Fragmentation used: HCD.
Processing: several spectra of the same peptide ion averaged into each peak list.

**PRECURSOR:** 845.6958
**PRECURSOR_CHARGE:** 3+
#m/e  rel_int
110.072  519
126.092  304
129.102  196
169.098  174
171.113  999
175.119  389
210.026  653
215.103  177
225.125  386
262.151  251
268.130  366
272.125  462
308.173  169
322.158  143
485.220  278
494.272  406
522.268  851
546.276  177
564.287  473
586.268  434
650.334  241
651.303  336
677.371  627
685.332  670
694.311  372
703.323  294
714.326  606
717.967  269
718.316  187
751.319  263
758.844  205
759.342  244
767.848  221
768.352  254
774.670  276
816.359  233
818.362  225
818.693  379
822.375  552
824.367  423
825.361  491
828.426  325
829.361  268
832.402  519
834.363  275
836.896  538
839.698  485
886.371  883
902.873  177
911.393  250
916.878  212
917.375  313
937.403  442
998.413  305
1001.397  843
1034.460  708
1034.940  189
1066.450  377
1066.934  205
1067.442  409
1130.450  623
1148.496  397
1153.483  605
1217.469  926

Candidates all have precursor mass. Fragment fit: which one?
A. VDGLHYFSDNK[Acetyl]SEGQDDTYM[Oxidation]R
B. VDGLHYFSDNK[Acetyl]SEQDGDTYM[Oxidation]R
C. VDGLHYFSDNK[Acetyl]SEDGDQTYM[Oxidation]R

C, peptide VDGLHYFSDNK[Acetyl]SEDGDQTYM[Oxidation]R. b and y ion matches: 18 for A, 18 for B and 22 for C.

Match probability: 99%
Assignments: 110.072 [imm(H)]; 126.092 [imm(K(ac)-NH3)]; 171.113 [int. GL]; 175.119 [y1]; 215.103 [b2]; 272.125 [b3]; 308.173 [int. GLH]; 322.158 [y2]; 485.220 [y3]; 494.272 [a5]; 522.268 [b5]; 586.268 [y4]; 650.334 [y5-CH4SO]; 651.303 [b11-NH3++]; 685.332 [b6]; 703.323 [b12++]; 714.326 [y5]; 751.319 [y12++]; 758.844 [b13-H2O++]; 759.342 [b13-NH3++]; 767.848 [b13++]; 768.352 [b13++ isotope]; 816.359 [b14-H2O++]; 822.375 [y7-CH4SO]; 824.367 [prec-CH4SO+++]; 825.361 [b14++]; 829.361 [y6]; 832.402 [b7]; 839.698 [prec-H2O+++]; 886.371 [y7]; 902.873 [b16-NH3++]; 911.393 [b16++]; 916.878 [y15-H2O++]; 917.375 [y15-NH3++]; 937.403 [y8-CH4SO]; 998.413 [y16-H2O++]; 1001.397 [y8]; 1034.460 [b9]; 1066.450 [y9-CH4SO]; 1066.934 [y17-H2O++]; 1067.442 [y17-NH3++]; 1130.450 [y9]; 1148.496 [b10]; 1153.483 [y10-CH4SO]; 1217.469 [y10]